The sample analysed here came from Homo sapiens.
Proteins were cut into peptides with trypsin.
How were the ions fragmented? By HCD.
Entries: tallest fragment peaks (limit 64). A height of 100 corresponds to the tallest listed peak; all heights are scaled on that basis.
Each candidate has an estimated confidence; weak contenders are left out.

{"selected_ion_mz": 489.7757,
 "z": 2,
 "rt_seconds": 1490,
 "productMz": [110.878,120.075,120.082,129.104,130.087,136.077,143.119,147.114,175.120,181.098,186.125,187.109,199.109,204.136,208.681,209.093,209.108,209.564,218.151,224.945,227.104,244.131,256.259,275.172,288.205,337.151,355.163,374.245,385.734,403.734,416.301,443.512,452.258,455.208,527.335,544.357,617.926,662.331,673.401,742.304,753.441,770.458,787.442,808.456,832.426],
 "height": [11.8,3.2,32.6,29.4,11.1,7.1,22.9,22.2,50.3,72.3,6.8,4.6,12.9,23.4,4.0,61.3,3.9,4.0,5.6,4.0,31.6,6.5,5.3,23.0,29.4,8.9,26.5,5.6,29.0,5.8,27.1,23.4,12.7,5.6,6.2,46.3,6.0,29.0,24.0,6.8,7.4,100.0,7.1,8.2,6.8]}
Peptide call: [-17.0265]-QPPEQKIR
Conf.: secure, 99%
PTMs: cyclisation to pyroglutamate on the N-terminus
Theoretical neutral mass: 977.5294 Da
Explained intensity: 60%
From protein: Ketohexokinase (KHK, P50053)
Species: Homo sapiens
Peak annotations:
175.120 → y1
288.205 → y2
416.301 → y3
544.357 → y4
673.401 → y5
770.458 → y6
385.734 → y6++
209.093 → b2
527.335 → y4-NH3
181.098 → a2
199.109 → int(PE-CO)
227.104 → int(PE)
337.151 → int(PEQ-H2O)
355.163 → int(PEQ)